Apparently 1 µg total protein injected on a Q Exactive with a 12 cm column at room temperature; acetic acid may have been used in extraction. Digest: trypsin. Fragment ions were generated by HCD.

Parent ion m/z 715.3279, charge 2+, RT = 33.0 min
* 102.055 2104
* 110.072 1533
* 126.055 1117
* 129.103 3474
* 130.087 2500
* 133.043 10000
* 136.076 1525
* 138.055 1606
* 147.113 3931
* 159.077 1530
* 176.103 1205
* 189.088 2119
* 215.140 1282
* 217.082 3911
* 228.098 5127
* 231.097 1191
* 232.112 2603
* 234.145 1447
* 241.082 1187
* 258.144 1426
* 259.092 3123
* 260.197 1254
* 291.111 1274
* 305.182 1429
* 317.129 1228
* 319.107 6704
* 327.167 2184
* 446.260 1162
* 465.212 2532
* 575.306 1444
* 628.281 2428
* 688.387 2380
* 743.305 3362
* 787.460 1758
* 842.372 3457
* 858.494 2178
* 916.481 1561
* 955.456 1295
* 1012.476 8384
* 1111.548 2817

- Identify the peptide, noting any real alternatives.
  1) TGC[+57.0215]VGLVDYC[+57.0215]ASK [99%]

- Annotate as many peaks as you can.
  133.043 imm C(cam) | 1012.476 y9 | 319.107 b3 | 147.113 y1 | 129.103 y1-18 | 842.372 y7 | 743.305 y6 | 1111.548 y10 | 465.212 y4 | 130.087 y1-17 | 628.281 y5 | 159.077 b2 | 136.076 imm Y | 234.145 y2 | 305.182 y3 | 955.456 y8 | 291.111 a3 | 317.129 int GC[+57.0215]V

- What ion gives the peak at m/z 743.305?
  The signal at m/z 743.305 corresponds to y6, namely the last 6 residues (DYCASK), charge 1+.

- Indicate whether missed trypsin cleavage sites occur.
  No site was missed.

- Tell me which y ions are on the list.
  y1, y2, y3, y4, y5, y6, y7, y8, y9 and y10.

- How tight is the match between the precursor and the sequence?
  By calculation the m/z is 715.3261, which means an error of +2.5 ppm.